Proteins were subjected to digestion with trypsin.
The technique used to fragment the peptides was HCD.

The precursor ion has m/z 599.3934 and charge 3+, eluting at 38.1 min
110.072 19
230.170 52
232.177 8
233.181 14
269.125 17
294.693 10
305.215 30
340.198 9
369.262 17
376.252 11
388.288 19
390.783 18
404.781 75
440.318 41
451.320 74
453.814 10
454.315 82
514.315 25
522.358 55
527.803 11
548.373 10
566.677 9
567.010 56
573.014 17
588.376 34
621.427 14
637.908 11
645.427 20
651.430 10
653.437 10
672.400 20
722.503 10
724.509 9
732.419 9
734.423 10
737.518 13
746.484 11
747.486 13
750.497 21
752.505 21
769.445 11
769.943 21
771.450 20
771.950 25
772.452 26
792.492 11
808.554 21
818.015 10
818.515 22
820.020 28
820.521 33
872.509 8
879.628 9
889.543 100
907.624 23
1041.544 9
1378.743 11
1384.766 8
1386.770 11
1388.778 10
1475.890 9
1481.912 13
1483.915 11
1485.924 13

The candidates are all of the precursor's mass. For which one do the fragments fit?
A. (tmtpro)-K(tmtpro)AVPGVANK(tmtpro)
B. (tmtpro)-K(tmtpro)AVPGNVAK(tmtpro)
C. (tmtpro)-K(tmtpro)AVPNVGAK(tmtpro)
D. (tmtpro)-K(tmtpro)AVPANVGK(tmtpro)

Choose B, (tmtpro)-K(tmtpro)AVPGNVAK(tmtpro).

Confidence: confident, 99%
Fragment ions: 451.320: y(1), 522.358: y(2), 621.427: y(3), 792.492: y(5), 889.543: y(6), 737.518: b(1), 369.262: b(1)++, 808.554: b(2), 404.781: b(2)++, 907.624: b(3), 454.315: b(3)++, 588.376: b(6)++, 637.908: b(7)++, 872.509: y(6)-NH3, 879.628: a(3), 269.125: int PGN, 305.215: intact tag